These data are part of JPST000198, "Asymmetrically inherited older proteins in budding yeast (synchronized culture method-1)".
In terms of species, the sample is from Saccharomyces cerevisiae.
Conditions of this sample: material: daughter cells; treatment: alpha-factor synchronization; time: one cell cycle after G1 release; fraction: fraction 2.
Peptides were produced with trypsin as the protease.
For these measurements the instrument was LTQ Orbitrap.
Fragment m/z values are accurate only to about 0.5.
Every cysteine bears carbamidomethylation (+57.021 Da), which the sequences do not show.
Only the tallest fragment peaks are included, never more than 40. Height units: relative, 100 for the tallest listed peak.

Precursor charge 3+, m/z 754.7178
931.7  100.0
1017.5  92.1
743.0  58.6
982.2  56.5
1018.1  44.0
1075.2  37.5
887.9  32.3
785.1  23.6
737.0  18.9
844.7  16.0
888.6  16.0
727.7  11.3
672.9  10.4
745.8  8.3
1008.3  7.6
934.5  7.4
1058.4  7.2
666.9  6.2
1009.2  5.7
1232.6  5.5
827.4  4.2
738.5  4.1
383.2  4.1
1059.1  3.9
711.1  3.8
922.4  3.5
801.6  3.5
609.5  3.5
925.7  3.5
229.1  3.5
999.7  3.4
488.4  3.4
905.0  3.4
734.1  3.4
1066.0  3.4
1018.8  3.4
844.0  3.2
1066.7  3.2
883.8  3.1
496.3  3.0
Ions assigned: y8 at 982.2 | y15++ at 844.7 | y16++ at 887.9 | y17++ at 931.7 | y19++ at 1017.5 | b16++ at 827.4 | b17++ at 883.8 | b18++ at 934.5 | y17-H2O++ at 922.4 | y19-H2O++ at 1008.3 | y20-H2O++ at 1066.0 | b8-H2O at 785.1 | y19-H2O+++ or y19-NH3+++ at 672.9 | b11 or y20++ at 1075.2
Likeliest peptide: IDATSSLDSNAAK(+6.02)DEEITELK(+6.02)
ID confidence: 99%
Formula: C81[13C]12H156N24O40
Precursor mass error: +0.1 ppm
Bond coverage: 8 of 20
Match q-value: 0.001